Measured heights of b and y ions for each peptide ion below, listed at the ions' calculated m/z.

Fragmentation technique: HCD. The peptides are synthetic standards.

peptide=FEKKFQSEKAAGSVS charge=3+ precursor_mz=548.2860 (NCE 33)
719.870 <100.0> = b13(2+)
106.050 <85.0> = y1
277.118 <23.0> = b2
769.404 <18.0> = b14(2+)
205.118 <16.0> = y2
612.325 <15.0> = b10(2+)
676.354 <15.0> = b12(2+)
647.843 <14.0> = b11(2+)
683.870 <11.0> = y13(2+)
533.308 <9.0> = b4
680.377 <9.0> = b5
748.384 <9.0> = y8
576.806 <8.0> = b9(2+)
808.435 <8.0> = b6
1024.510 <7.0> = b8
405.213 <4.0> = b3
619.341 <4.0> = y7
835.416 <4.0> = y9
619.822 <3.0> = y12(2+)
895.467 <3.0> = b7
1152.605 <3.0> = b9
512.759 <2.0> = b8(2+)
404.721 <1.0> = b6(2+)
1223.642 <1.0> = b10

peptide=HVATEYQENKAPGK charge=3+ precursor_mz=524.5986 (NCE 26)
668.331 <100.0> = y12(2+)
538.262 <55.0> = b5
237.135 <49.0> = b2
301.187 <47.0> = y3
717.865 <33.0> = y13(2+)
743.405 <27.0> = y7
636.304 <26.0> = b11(2+)
701.325 <25.0> = b6
517.767 <21.0> = y9(2+)
614.362 <19.0> = y6
372.224 <16.0> = y4
713.341 <12.0> = b13(2+)
147.113 <10.0> = y1
307.685 <10.0> = y6(2+)
829.384 <10.0> = b7
351.166 <9.0> = b6(2+)
871.463 <8.0> = y8
204.134 <7.0> = y2
632.812 <7.0> = y11(2+)
958.427 <7.0> = b8
436.235 <6.0> = y8(2+)
500.319 <6.0> = y5
308.172 <5.0> = b3
409.219 <5.0> = b4
415.196 <5.0> = b7(2+)
582.288 <4.0> = y10(2+)
684.831 <4.0> = b12(2+)
1072.469 <3.0> = b9
1034.526 <2.0> = y9

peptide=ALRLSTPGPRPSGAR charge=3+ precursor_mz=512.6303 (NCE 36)
487.262 <100.0> = y5
598.331 <95.7> = y12(2+)
541.789 <67.4> = y11(2+)
642.393 <54.3> = b6
175.119 <52.2> = y1
645.867 <38.0> = b13(2+)
681.386 <31.5> = b14(2+)
796.468 <31.5> = b8
447.749 <30.4> = y9(2+)
341.230 <19.6> = b3
525.314 <18.5> = b10(2+)
185.128 <16.3> = b2
244.135 <14.1> = y5(2+)
541.346 <10.9> = b5
390.210 <9.8> = y4
303.178 <6.5> = y3
370.712 <5.4> = y7(2+)
399.222 <4.3> = y8(2+)
454.314 <3.3> = b4

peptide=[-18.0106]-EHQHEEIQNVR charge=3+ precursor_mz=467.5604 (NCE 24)
516.289 <100.0> = y4
386.654 <89.0> = b6(2+)
388.230 <51.0> = y3
772.301 <41.0> = b6
629.373 <32.0> = y5
249.098 <31.0> = b2
443.196 <31.0> = b7(2+)
322.133 <24.0> = b5(2+)
507.225 <19.0> = b8(2+)
576.791 <17.0> = y9(2+)
514.216 <16.0> = b4
512.762 <12.0> = y8(2+)
758.416 <12.0> = y6
885.385 <12.0> = b7
315.190 <11.0> = y5(2+)
175.119 <10.0> = y1
258.648 <9.0> = y4(2+)
377.157 <9.0> = b3
257.611 <8.0> = b4(2+)
274.187 <7.0> = y2
643.258 <7.0> = b5
564.247 <5.0> = b9(2+)
887.458 <5.0> = y7
444.233 <2.0> = y7(2+)
613.781 <1.0> = b10(2+)

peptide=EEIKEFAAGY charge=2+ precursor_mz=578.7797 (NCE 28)
239.103 <100.0> = y2
182.081 <83.0> = y1
898.467 <17.0> = y8
259.092 <15.0> = b2
785.383 <15.0> = y7
918.457 <14.0> = b8
310.140 <13.0> = y3
975.478 <12.0> = b9
847.420 <9.0> = b7
776.383 <4.0> = b6
381.177 <3.0> = y4
629.314 <3.0> = b5
372.177 <2.0> = b3
528.245 <2.0> = y5
1027.510 <2.0> = y9
657.288 <1.0> = y6

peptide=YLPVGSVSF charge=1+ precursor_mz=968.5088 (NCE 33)
692.361 <100.0> = y7
277.155 <38.0> = b2
253.118 <22.0> = y2
374.207 <20.0> = b3
617.329 <11.0> = b6
496.240 <8.0> = y5
530.297 <7.0> = b5
595.309 <6.0> = y6
716.398 <4.0> = b7
352.187 <3.0> = y3
473.276 <3.0> = b4
805.445 <3.0> = y8
166.086 <1.0> = y1

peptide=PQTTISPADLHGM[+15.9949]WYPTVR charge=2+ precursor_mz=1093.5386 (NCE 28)
472.288 <100.0> = y4
1558.747 <90.0> = y13
1025.487 <75.0> = y8
980.983 <70.0> = y17(2+)
327.166 <65.0> = b3
226.119 <60.0> = b2
1645.779 <60.0> = y14
1161.590 <55.0> = b11
541.298 <45.0> = b5
628.330 <45.0> = b6
911.447 <45.0> = b9
1275.630 <45.0> = y10
428.214 <40.0> = b4
1162.546 <40.0> = y9
175.119 <35.0> = y1
823.393 <35.0> = y14(2+)
635.351 <25.0> = y5
1714.789 <25.0> = b15
779.877 <20.0> = y13(2+)
1024.531 <20.0> = b10
1045.012 <20.0> = y18(2+)
879.935 <15.0> = y15(2+)
821.430 <10.0> = y6
930.459 <10.0> = y16(2+)
1006.483 <10.0> = b18(2+)
1390.657 <10.0> = y11